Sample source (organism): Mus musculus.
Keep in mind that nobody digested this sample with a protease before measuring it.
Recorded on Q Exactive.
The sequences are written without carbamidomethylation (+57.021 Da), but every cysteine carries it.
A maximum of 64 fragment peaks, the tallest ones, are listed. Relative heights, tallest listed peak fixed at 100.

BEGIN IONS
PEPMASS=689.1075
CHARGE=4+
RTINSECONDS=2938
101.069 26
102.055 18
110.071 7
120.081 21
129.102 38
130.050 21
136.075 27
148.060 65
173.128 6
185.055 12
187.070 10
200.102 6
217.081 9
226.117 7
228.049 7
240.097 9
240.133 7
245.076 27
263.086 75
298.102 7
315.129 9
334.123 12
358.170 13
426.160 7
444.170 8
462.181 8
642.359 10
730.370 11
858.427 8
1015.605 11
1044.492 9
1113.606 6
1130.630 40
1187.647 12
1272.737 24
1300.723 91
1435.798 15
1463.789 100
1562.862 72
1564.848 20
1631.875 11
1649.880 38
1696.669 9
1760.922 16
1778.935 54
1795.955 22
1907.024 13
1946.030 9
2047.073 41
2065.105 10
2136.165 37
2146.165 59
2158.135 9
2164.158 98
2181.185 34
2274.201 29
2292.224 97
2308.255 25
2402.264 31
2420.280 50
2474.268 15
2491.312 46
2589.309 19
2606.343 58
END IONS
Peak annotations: 148.06 is y1; 263.09 is y2; 334.12 is y3; 462.18 is y4; 358.17 is b3; 1015.61 is b8; 1130.63 is b9; 1187.65 is b10; 1300.72 is b11; 1463.79 is b12; 1562.86 is b13; 1649.88 is b14; 1778.94 is b15; 1907.02 is b16; 2065.11 is b18; 2164.16 is b19; 2292.22 is b20; 2420.28 is b21; 2491.31 is b22; 2606.34 is b23; 130.05 is y1-H2O; 245.08 is y2-H2O; 444.17 is y4-H2O; 226.12 is b2-NH3; 1113.61 is b9-NH3; 642.36 is b11-NH3^2; 1631.88 is b14-H2O; 1760.92 is b15-H2O; 1946.03 is b17-H2O; 2047.07 is b18-H2O; 2146.17 is b19-H2O; 2274.20 is b20-H2O; 2402.26 is b21-H2O; 2589.31 is b23-NH3; 1272.74 is a11; 1435.80 is a12; 2136.17 is a19; 187.07 is int(AD); 200.10 is int(QA); 217.08 is int(SE); 315.13 is int(QAD); 101.07 is immonium Q; 102.06 is immonium E; 120.08 is immonium F; 136.08 is immonium Y
Sequence: NKDIRKFLDGIYVSEKGTVQQADE - secure, 98%
Chemical formula: C120H193N33O41 | Mass error: -0.8 ppm | Bonds covered: 16 of 23 | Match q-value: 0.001 | Order not fixed by the main ion series: N1-D3, I4-L8, G17-T18